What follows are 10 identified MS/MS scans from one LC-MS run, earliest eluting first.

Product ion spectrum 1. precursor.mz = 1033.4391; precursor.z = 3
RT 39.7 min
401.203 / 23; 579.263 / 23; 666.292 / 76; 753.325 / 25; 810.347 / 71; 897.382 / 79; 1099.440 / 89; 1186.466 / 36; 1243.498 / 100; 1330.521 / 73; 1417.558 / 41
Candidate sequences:
1. IGETLAQQSGSSSSSSSSSSGSSDSGSSSSEEK (90%)
Residues whose order the peaks leave open: I1-T4, L5-S18, S23-D24, S29-K33
Fragment annotation: 401.203 = b4; 579.263 = y5; 666.292 = y6; 753.325 = y7; 810.347 = y8; 897.382 = y9; 1099.440 = y11; 1186.466 = y12; 1243.498 = y13; 1330.521 = y14; 1417.558 = y15

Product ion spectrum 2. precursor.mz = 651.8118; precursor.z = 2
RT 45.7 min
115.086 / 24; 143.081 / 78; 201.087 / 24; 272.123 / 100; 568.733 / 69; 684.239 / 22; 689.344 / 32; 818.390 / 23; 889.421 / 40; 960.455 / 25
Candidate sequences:
1. AAEAAAEAAEAEAK (90%)
Residues whose order the peaks leave open: A8-K14
Fragment annotation: 115.086 = a2; 143.081 = b2; 201.087 = internal AE; 272.123 = b3; 689.344 = y7; 818.390 = y8; 889.421 = y9; 960.455 = y10

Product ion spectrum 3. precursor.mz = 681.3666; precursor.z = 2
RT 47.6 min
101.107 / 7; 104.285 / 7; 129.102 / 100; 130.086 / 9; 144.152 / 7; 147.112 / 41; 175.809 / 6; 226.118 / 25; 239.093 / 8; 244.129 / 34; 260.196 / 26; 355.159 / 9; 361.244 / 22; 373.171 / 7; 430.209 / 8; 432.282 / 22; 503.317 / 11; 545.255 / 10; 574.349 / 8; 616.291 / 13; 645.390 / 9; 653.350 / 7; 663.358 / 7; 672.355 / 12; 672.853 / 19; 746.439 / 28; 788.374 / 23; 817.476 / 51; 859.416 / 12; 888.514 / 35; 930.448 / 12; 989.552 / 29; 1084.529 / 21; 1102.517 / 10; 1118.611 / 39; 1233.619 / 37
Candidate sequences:
1. KDETAATAAAATLK (99%)
Residues whose order the peaks leave open: none
Fragment annotation: 101.107 = a1; 129.102 = y1-H2O; 130.086 = y1-NH3; 147.112 = y1; 226.118 = b2-H2O; 244.129 = b2; 260.196 = y2; 355.159 = b3-H2O; 361.244 = y3; 373.171 = b3; 430.209 = b9²⁺; 432.282 = y4; 503.317 = y5; 545.255 = b5; 574.349 = y6; 616.291 = b6; 645.390 = y7; 672.355 = p-H2O²⁺; 672.853 = p-NH3²⁺; 746.439 = y8; 788.374 = b8; 817.476 = y9; 859.416 = b9; 888.514 = y10; 930.448 = b10; 989.552 = y11; 1084.529 = b12-H2O; 1118.611 = y12; 1233.619 = y13

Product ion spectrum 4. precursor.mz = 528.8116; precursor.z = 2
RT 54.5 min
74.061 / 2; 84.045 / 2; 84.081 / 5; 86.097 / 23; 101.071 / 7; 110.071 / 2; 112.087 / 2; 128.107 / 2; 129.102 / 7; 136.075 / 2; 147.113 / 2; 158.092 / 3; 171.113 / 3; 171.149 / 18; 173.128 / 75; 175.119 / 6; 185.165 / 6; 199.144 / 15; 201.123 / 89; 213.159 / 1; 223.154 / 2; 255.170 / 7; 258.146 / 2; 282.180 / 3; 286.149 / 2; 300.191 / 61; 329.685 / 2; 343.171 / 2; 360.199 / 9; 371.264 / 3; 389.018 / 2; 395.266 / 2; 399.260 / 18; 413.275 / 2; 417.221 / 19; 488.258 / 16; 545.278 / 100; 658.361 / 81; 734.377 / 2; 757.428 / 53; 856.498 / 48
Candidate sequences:
1. TVVVIGAGGAGR (99%)
Residues whose order the peaks leave open: T1-V2, G9-G11
Fragment annotation: 74.061 = a1; 86.097 = imm L/I; 112.087 = imm R-NH3; 158.092 = y1-NH3; 171.113 = internal IG; 171.149 = internal VV-CO; 173.128 = a2; 175.119 = y1; 185.165 = internal VI-CO; 199.144 = internal VV; 201.123 = b2; 213.159 = internal VI; 282.180 = b3-H2O; 286.149 = y3-NH3; 300.191 = b3; 329.685 = y8²⁺; 343.171 = y4-NH3; 360.199 = y4; 371.264 = a4; 399.260 = b4; 417.221 = y5; 488.258 = y6; 545.278 = y7; 658.361 = y8; 757.428 = y9; 856.498 = y10

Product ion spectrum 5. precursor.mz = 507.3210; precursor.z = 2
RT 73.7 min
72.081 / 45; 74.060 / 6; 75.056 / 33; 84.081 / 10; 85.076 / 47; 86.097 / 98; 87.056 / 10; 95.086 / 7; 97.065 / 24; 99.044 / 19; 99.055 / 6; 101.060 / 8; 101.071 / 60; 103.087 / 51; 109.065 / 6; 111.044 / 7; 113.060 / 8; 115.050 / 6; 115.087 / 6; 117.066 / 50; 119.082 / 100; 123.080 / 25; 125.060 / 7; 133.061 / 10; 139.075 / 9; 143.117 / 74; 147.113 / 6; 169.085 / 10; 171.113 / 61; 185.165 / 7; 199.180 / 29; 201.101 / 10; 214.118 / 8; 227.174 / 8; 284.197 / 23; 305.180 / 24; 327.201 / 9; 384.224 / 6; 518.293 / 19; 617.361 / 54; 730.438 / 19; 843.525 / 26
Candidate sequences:
1. AVLIVNVASK (99%)
Residues whose order the peaks leave open: A1-V2, N6-V7, A8-S9
Fragment annotation: 72.081 = imm V; 84.081 = imm K-NH3; 86.097 = imm L/I; 87.056 = imm N; 143.117 = a2; 147.113 = y1; 171.113 = b2; 199.180 = internal LI-CO; 214.118 = internal VN; 227.174 = internal LI; 284.197 = b3; 305.180 = y3; 327.201 = internal IVN; 384.224 = internal VNVA; 518.293 = y5; 617.361 = y6; 730.438 = y7; 843.525 = y8

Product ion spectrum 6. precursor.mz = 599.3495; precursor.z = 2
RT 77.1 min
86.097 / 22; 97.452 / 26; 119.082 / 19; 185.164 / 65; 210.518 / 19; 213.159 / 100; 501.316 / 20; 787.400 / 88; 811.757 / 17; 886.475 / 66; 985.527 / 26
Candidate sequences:
1. VLVVGGGDGGVLR (90%)
Residues whose order the peaks leave open: V1-L2, G5-D8, G9-R13
Fragment annotation: 86.097 = imm L/I; 185.164 = a2; 213.159 = b2; 501.316 = y5; 787.400 = y9; 886.475 = y10; 985.527 = y11

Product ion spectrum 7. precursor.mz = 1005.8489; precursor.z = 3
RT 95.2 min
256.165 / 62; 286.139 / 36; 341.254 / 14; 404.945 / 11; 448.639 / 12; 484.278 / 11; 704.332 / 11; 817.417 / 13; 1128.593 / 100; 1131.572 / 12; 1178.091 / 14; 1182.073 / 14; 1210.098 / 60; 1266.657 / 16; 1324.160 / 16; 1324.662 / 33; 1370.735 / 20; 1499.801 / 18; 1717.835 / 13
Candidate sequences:
1. VVGIDLGTTNSAVAAM[+15.9949]EGGKPTIITNAEGGR (90%)
Residues whose order the peaks leave open: V1-G3, G7-A12, V13-A14, A15-M16, G18-I23, T25-R31
Fragment annotation: 256.165 = b3; 286.139 = internal GID; 484.278 = b5; 704.332 = y7; 817.417 = y8; 1128.593 = b12; 1210.098 = y25²⁺; 1266.657 = y26²⁺; 1324.160 = y27²⁺; 1324.662 = y27²⁺ M+1; 1370.735 = y14; 1499.801 = y15; 1717.835 = y17

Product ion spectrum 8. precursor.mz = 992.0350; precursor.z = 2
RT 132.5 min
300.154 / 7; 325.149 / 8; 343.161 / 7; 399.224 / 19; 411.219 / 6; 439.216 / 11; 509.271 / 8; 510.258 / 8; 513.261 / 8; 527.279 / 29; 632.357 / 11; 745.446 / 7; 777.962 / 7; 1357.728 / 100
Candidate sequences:
1. QVDLAVPEGESILSVALDK (90%)
Residues whose order the peaks leave open: Q1-D3, L4-A5, P7-I12, S14-K19
Fragment annotation: 300.154 = internal DLA; 325.149 = b3-H2O; 343.161 = b3; 399.224 = internal VDLA; 439.216 = b4-NH3; 509.271 = b5-H2O; 510.258 = b5-NH3; 527.279 = b5; 632.357 = y6; 745.446 = y7; 1357.728 = y13

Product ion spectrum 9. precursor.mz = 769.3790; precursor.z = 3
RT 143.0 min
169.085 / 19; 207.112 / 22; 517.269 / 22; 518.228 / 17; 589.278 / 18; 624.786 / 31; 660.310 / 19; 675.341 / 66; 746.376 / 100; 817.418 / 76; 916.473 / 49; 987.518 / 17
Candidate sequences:
1. AYATEAEAVEAAAAAVAASAAAAER (90%)
Residues whose order the peaks leave open: A1-A14, S19-A20, A21-R25
Fragment annotation: 207.112 = a2; 517.269 = y5; 518.228 = b5-H2O; 675.341 = y7; 746.376 = y8; 817.418 = y9; 916.473 = y10; 987.518 = y11

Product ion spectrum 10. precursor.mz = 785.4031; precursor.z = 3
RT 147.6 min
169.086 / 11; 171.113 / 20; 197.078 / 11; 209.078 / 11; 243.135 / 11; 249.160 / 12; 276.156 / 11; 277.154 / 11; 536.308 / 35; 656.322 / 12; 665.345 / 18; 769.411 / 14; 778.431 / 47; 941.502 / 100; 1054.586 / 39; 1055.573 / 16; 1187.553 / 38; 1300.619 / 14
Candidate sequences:
1. AVVGEEALSSEDLLYLEFLEK (99%)
Residues whose order the peaks leave open: A1-V2, V3-A7, S9-D12, F18-L19, E20-K21
Fragment annotation: 171.113 = b2; 243.135 = internal LE; 249.160 = internal LY-CO; 276.156 = y2; 277.154 = internal LY; 536.308 = y4; 656.322 = b7; 665.345 = y5; 769.411 = b8; 778.431 = y6; 941.502 = y7; 1054.586 = y8; 1187.553 = b12; 1300.619 = b13

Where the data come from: Derived from Chlamydomonas reinhardtii. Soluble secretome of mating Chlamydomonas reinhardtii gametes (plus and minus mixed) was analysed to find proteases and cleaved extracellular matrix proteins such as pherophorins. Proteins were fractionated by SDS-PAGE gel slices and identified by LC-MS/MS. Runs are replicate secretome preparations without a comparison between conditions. Recorded for this sample: material: soluble secretome of mating gametes; extract: SDS-PAGE gel slice, tryptic digest. The peptides come from proteins digested with trypsin. Data acquired on Orbitrap Fusion.